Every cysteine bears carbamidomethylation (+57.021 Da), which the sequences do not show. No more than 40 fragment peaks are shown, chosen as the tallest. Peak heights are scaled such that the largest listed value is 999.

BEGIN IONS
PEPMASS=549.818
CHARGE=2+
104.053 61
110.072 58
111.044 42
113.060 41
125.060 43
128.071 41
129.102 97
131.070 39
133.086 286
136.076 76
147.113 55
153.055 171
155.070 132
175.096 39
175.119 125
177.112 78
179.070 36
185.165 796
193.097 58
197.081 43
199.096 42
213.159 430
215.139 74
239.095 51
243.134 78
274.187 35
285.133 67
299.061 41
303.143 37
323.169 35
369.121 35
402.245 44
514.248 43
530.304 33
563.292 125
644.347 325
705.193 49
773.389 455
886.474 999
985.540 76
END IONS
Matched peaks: 175.119 (y_1), 274.187 (y_2), 402.245 (y_3), 530.304 (y_4), 644.347 (y_5), 773.389 (y_6), 886.474 (y_7), 985.540 (y_8), 213.159 (b_2), 185.165 (a_2), 215.139 (internal IE-28), 243.134 (internal IE)
Match: IVIENQQVR 99%
Molecular formula: C47H83N15O15; Matched intensity: 64%; Bond coverage: 8 of 8; Protein match: Uncharacterized protein sll0103 (sll0103, Q55874); Location: 90-98; Taxon: Synechocystis sp.; Neutral mass: 1097.621 Da

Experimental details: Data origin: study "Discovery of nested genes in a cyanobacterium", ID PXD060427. Sample from Synechocystis sp. PCC 6803. High-density culture, rhamnose induction 24 h, bead lysis, DDM solubilisation, anti-FLAG M2 co-IP, FLAG peptide elution; Lys-C/trypsin digestion, StageTip cleanup; EASY-nLC 1200 C18 36 min gradient, Q Exactive HF DDA top7 HCD. Sample details: strain: PCC 6803; material: cells; genotype: wild type with plasmid pVZ322S expressing Slr1079-3xFLAG; treatment: bait: Slr1079-3xFLAG; time: 24 h after rhamnose induction; medium: CD medium (high-density cultivation); extract: anti-FLAG co-immunoprecipitation eluate. The proteins were cleaved with trypsin. Run on Q Exactive HF. Fragment m/z values are singly charged equivalents where a charge could be assigned, and as recorded otherwise.